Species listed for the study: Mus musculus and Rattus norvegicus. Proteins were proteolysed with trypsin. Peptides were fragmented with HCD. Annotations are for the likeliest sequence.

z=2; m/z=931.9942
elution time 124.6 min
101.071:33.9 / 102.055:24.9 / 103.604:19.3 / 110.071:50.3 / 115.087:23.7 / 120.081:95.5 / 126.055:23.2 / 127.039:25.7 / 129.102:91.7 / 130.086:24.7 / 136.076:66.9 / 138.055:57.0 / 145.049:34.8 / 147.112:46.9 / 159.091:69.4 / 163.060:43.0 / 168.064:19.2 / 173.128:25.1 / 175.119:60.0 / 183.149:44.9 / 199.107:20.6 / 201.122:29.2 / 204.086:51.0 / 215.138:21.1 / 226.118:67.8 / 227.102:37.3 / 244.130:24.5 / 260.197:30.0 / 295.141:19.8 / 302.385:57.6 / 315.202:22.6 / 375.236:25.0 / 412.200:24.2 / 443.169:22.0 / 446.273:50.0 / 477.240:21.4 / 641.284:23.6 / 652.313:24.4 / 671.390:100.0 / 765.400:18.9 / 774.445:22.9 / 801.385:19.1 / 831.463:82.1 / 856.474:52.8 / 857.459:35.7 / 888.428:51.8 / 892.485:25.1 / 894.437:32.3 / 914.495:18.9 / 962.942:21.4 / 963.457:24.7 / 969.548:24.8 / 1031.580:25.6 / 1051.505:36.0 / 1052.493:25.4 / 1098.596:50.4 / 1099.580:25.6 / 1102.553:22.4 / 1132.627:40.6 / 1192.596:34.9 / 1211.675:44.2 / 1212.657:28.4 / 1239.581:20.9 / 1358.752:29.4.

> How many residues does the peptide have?
Length: 15 residues.

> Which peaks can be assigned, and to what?
147.112  y_1+
260.197  y_2+
446.273  y_3+
671.390  y_5+
856.474  y_7+
969.548  y_8+
1098.596  y_9+
1211.675  y_10+
1358.752  y_11+
244.130  b_2+
652.313  b_5+
765.400  b_6+
894.437  b_7+
1192.596  b_10+
129.102  y_1-H2O+
130.086  y_1-NH3+
226.118  b_2-H2O+
227.102  b_2-NH3+
412.200  PQW internal
101.071  Q immonium
102.055  E immonium
120.081  F immonium
159.091  W immonium

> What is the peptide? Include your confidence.
KDNFFIELGQPQWLK
P(correct): 99%

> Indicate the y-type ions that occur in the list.
y1, y2, y3, y5, y7, y8, y9, y10 and y11.